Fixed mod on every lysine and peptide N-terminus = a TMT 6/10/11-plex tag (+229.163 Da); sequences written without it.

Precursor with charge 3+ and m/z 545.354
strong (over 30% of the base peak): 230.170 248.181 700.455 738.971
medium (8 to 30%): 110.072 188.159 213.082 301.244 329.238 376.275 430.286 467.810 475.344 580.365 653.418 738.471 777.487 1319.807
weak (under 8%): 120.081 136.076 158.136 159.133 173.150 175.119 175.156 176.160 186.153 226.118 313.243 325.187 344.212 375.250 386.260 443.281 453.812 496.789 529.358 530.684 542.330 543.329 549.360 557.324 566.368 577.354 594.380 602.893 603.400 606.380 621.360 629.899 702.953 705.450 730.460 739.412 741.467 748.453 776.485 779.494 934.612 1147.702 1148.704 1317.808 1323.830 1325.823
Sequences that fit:
- VTFKPQVK - 99%
Modified residues: only the fixed ones; Monoisotopic mass: 1633.0535 Da; Bonds covered: 7 of 7; Source protein: Muscle-restricted coiled-coil protein (CAVIN4, F7A8K8); Protein positions: 341-348; Taxon: Equus caballus; Neutral mass: 1633.040 Da; Stretches of unproven order: none
Peak annotations: intact tag = 230.17, y4 = 700.46, y1 = 376.28, b1 = 329.24, y7 2+ = 653.42, a1 = 301.24, b4 2+ = 467.81, b2 = 430.29, y2 = 475.34, b6 2+ = 580.37, y6-NH3 2+ = 594.38, y3 = 603.40, y6 2+ = 602.89, b3 = 577.35, immonium F = 120.08, int. TFK = 606.38, y5 2+ = 529.36, b7 2+ = 629.90, b4 = 934.61, int. PQV = 325.19, a3 = 549.36

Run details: Species sampled: Equus caballus. Recorded for this sample: strain: Warmblood; material: gluteus medius muscle; mixed groups: myofibrillar myopathy and control horses in one TMT10 set; extract: RIPA buffer protein extract, tryptic peptides. The proteins had been digested by trypsin. The mass spectrometer was Q Exactive HF.